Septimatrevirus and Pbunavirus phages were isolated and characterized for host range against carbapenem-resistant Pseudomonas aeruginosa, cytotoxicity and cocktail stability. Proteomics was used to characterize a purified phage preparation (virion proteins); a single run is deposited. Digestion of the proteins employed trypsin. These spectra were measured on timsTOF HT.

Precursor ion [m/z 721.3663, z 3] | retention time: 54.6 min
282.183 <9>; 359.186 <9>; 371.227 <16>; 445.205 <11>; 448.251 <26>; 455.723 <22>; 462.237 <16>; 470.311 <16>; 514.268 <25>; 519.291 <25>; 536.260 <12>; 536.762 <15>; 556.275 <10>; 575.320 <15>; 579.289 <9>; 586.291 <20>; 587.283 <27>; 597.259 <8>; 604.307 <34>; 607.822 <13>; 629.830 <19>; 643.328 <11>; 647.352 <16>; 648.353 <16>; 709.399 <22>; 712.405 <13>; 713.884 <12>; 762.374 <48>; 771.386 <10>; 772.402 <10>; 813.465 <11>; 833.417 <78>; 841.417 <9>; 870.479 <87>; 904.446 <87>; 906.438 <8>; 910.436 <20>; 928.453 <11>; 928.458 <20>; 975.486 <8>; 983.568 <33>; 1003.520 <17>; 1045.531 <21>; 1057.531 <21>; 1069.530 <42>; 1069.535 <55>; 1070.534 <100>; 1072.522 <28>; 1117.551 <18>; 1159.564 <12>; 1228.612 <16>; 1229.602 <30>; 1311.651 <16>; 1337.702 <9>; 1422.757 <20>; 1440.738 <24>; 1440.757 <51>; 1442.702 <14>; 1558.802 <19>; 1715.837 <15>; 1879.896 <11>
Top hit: QVVNYPASSVNVAADQATTAR
Probability: 99%
Chemical formula: C91H148N28O33; Calculated mass: 2161.0764 Da; Backbone bonds with an ion: 10 of 20; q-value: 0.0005; Observed mass: 2161.077 Da
Peak annotations: 448.25 y4+, 519.29 y5+, 556.28 internal-PASSVN, 586.29 b5-H2O+, 587.28 b5-NH3+, 604.31 b5+, 643.33 y13-H2O++, 647.35 y6+, 762.37 y7+, 771.39 y16-NH3++, 772.40 b7+, 833.42 y8+, 841.42 b8-H2O+, 904.45 y9+, 928.45 b9-H2O+, 1003.52 y10+, 1045.53 b10+, 1117.55 y11+, 1159.56 b11+, 1311.65 b13-H2O+, 1558.80 y16+